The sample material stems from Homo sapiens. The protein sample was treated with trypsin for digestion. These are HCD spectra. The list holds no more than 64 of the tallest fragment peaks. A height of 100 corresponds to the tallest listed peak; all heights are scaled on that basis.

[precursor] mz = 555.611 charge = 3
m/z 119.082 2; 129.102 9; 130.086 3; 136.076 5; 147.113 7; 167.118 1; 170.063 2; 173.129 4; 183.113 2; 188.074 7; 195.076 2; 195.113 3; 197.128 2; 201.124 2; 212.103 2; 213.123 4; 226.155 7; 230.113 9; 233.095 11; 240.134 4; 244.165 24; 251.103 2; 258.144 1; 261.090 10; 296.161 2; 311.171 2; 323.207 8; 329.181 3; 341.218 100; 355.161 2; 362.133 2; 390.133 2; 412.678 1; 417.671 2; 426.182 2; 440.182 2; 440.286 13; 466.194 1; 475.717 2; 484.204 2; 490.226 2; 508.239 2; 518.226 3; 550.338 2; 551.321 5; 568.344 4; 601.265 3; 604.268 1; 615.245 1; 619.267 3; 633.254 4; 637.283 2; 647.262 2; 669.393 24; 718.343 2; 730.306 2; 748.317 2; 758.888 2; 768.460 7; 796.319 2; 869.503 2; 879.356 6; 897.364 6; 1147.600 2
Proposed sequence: MEEKDYTVTQVPPK - very high
Mods: none | Cleavages seen: 12 of 13 | Protein: BTB/POZ domain-containing protein KCTD17 (KCTD17, Q8N5Z5) | Precursor neutral mass: 1663.811 Da
Ion assignments: 129.102 is y1-18 | 130.086 is y1-17 | 136.076 is imm(Y) | 147.113 is y1 | 167.118 is int. PP-28 | 173.129 is int. TV-28 | 183.113 is int. TV-18 | 195.113 is int. PP | 197.128 is int. VP | 201.124 is int. TV | 212.103 is int. TQ-18 | 226.155 is y2-18 | 230.113 is int. TQ | 233.095 is a2 | 240.134 is int. EK-18 | 244.165 is y2 | 251.103 is b4-17^2+ | 258.144 is int. EK | 261.090 is b2 | 311.171 is int. VTQ-18 | 323.207 is y3-18 | 329.181 is int. VTQ | 341.218 is y3 | 390.133 is b3 | 440.182 is b7-18^2+ | 440.286 is y4 | 508.239 is int. KDYT | 518.226 is b4 | 551.321 is y5-17 | 568.344 is y5 | 604.268 is b10-18^2+ | 615.245 is b5-18 | 633.254 is b5 | 669.393 is y6 | 768.460 is y7 | 796.319 is b6 | 869.503 is y8 | 879.356 is b7-18 | 897.364 is b7 | 1147.600 is y10